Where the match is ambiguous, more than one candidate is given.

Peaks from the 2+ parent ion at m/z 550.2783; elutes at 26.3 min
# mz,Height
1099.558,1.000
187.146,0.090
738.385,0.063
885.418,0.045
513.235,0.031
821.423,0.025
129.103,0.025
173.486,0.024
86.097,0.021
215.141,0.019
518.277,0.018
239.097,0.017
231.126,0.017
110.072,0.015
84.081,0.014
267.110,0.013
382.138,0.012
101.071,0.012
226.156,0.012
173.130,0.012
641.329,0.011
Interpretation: TIM(ox)PKHEDL - confident
Mods: oxidation on M3 | Calculated monoisotopic mass: 1098.5379 Da | Mass error: +3.7 ppm | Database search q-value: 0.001 | Source protein: Transcription elongation factor SPT5 (SUPT5H, O00267) | Position in protein: 449-457 | Precursor neutral mass: 1098.542 Da | Order not shown by the fragments: T1-I2, H6-L9
Peak labels: 84.08 immonium K-NH3 | 86.10 immonium L/I | 110.07 immonium H | 187.15 a2 | 215.14 b2 | 513.24 y4 | 518.28 precursor-CH4SO++ | 641.33 y5 | 738.39 y6 | 821.42 y7-CH4SO | 885.42 y7 | 1099.56 precursor

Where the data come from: The sample under study is from Homo sapiens. The study characterises the HLA class I immunopeptidome of an Ewing sarcoma cell line expressing HLA-A*02:01 to find presented epitopes of the tumour-associated antigen LOXHD1. Cells were analysed before and after interferon gamma exposure, and the eluted peptides were fractionated into pools before LC-MS. Recorded for this sample: run type: fraction series; strain: SK-N-MC expressing HLA-A*02:01; material: cells; health: Ewing sarcoma; treatment: untreated; extract: HLA class I peptides (bb7.2 immunoprecipitation); fraction: 5. Keep in mind that nobody digested this sample with a protease before measuring it. Run on Orbitrap Fusion.